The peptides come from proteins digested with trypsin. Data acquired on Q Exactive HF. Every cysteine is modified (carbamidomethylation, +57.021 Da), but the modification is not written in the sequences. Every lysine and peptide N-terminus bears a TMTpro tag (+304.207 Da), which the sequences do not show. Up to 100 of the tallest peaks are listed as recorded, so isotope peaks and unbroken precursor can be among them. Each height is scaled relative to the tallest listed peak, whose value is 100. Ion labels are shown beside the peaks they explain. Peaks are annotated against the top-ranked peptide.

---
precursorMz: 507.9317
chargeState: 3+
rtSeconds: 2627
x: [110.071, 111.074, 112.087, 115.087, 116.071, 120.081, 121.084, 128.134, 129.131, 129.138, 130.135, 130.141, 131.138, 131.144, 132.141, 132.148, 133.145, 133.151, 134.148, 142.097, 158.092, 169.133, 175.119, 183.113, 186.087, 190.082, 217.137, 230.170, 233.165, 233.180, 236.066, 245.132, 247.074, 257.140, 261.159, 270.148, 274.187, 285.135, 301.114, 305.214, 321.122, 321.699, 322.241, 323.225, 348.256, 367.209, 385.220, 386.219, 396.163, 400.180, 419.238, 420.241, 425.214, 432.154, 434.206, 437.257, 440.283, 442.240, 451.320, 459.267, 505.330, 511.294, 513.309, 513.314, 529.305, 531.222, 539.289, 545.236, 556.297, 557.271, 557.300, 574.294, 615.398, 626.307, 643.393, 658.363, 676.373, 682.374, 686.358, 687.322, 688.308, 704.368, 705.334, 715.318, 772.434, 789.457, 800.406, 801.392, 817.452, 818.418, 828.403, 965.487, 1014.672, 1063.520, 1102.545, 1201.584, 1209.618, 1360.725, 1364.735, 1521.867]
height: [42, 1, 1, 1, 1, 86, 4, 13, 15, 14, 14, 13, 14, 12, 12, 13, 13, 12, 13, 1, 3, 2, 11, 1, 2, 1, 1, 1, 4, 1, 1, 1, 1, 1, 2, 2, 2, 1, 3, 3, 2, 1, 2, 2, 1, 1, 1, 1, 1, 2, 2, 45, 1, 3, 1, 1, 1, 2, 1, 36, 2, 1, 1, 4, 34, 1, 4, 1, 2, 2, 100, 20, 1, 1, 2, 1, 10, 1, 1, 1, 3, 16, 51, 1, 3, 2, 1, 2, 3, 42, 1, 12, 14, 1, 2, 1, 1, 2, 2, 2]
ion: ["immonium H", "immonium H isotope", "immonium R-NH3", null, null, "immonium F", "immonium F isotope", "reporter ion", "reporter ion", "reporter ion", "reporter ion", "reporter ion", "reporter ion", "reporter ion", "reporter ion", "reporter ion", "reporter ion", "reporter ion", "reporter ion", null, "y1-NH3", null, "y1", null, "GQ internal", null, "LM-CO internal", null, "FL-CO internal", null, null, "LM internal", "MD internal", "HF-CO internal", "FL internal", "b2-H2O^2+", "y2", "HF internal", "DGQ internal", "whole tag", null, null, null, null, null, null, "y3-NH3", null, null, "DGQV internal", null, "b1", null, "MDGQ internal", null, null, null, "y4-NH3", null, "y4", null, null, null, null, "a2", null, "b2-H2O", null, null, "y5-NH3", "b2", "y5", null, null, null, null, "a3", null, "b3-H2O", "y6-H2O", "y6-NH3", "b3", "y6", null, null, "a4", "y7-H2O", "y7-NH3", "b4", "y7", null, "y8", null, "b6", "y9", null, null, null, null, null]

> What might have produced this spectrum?
- DHFLMDGQVR | 99%

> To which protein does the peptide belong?
Semaphorin 4B (Sema4b, F1LSV0), residues 543 to 552.

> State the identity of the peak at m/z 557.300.
m/z: 557.300 | Ion: b2 | Description: the first 2 residues (DH), charge 1+

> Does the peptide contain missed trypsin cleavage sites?
Missed cleavages: none.